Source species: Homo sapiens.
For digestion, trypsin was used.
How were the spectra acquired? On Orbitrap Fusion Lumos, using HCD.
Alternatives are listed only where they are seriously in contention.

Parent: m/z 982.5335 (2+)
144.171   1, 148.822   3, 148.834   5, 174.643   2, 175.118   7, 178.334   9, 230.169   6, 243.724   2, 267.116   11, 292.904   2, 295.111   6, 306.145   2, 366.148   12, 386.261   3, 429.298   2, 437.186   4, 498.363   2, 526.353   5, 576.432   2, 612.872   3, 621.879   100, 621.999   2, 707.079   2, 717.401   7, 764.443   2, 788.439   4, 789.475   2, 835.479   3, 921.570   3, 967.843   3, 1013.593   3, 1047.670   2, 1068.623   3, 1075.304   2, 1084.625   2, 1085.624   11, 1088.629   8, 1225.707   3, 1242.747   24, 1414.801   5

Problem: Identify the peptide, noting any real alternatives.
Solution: MYAALGDPK[TMT6plex]APGLGAFR
Estimated confidence: 99%
Other possibilities: n/a

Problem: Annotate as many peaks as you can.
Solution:
mz,ion
621.879,y10++
1242.747,y10
366.148,b3
267.116,a2
717.401,y7
175.118,y1
230.169,tag ion
295.111,b2
1414.801,y12
526.353,int(PK[TMT6plex]A)
437.186,b4
788.439,y8
1225.707,y10-NH3
835.479,y15++
764.443,y13++
429.298,int(K[TMT6plex]A)
306.145,int(YAA)

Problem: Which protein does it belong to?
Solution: DNA-dependent protein kinase catalytic subunit (PRKDC, P78527), residues 3613 to 3629.

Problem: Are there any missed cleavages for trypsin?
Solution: It contains 1, located after K9.

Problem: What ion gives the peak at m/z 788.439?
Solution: It is y8 at m/z 788.439: the last 8 residues (APGLGAFR), charge 1+.

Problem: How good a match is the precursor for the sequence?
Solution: The calculated m/z equals 982.5349; accordingly, the error equals -1.4 ppm.